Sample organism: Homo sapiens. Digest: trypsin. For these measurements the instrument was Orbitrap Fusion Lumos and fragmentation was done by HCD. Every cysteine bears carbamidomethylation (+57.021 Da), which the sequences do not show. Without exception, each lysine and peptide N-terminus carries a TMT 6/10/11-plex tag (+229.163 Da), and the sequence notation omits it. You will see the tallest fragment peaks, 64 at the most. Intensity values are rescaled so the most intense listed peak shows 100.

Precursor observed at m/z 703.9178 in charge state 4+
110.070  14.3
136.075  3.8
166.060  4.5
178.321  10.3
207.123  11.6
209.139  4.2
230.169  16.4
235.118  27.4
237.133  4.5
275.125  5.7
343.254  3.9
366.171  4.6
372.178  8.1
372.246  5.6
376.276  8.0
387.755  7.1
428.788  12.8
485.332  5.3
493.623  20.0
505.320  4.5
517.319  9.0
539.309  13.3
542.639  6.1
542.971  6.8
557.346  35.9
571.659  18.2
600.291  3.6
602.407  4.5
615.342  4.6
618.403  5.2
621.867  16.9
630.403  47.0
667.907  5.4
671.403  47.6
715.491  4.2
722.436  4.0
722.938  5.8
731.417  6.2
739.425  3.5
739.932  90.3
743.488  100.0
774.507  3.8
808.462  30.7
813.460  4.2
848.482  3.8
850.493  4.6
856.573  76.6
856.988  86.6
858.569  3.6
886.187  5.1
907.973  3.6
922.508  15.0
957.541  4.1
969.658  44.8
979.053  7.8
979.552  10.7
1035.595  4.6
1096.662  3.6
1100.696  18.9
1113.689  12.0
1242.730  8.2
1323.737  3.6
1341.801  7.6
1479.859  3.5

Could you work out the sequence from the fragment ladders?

The uncharged mass of the precursor at m/z 703.9178 (4+) is 2811.642 Da.

Reading the y ions from the C-terminus, with water plus a proton (19.018) as the start:
y1 376.276: +357.258 = K(+229.16)
y2 505.320: +129.044 = E
y3 618.403: +113.083 = L/I
y4 774.507: +156.104 = R
y 1113.689: +339.182 = an unassigned stretch
y 1242.730: +129.041 = E
y 1341.801: +99.071 = V
Delta (MH+ - last y): 1470.85 = an unassigned stretch

The b ladder begins at 1.007 (a proton) and is read from the N-terminus:
b1 343.254: +342.247 = L/I with the terminal +229.16
b3 517.319: +174.065 = a gap consistent with S + S
b4 630.403: +113.084 = L/I
b5 743.488: +113.085 = L/I
b6 856.573: +113.085 = L/I
b7 969.658: +113.085 = L/I
b8 1100.696: +131.038 = M

Across the two ladders, b 1100.696 to the complement of y 1341.801: 371.16 = an unassigned stretch

Putting the steps together: L<gap 174.065>LLLLM<gap 371.16>VE<gap 339.182>RLEK. This is not a full sequence. L is written for L/I.

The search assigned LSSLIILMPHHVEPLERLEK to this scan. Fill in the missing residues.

174.065: SS, 174.064 by calculation
371.16: PHH, 371.171 by calculation
339.182: PLE, 339.179 by calculation
The whole peptide comes to 2811.645 Da, against 2811.642 measured.

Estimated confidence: 99%
Matched peaks:
110.07,imm(H)
207.12,internal-PH-CO
209.14,internal-HV-CO
230.17,tag ion
235.12,internal-PH
237.13,internal-HV
275.13,internal-HH
343.25,b1
372.18,internal-PHH
376.28,y1
387.76,y4^2
493.62,y10^3
505.32,y2
517.32,b3
539.31,y11^3
557.35,y7^2
571.66,y12^3
600.29,internal-PHHVE
602.41,a4
615.34,y13^3
618.40,y3
621.87,y8^2
630.40,b4
667.91,b10^2
671.40,y9^2
715.49,a5
731.42,y10-NH3^2
739.93,y10^2
743.49,b5
774.51,y4
808.46,y11^2
848.48,y12-NH3^2
850.49,b13^2
856.57,b6
856.99,y12^2
922.51,y13^2
969.66,b7
979.05,y14^2
979.55,y14^2+i
1035.60,y15^2
1096.66,y7-NH3
1100.70,b8
1113.69,y7
1242.73,y8
1341.80,y9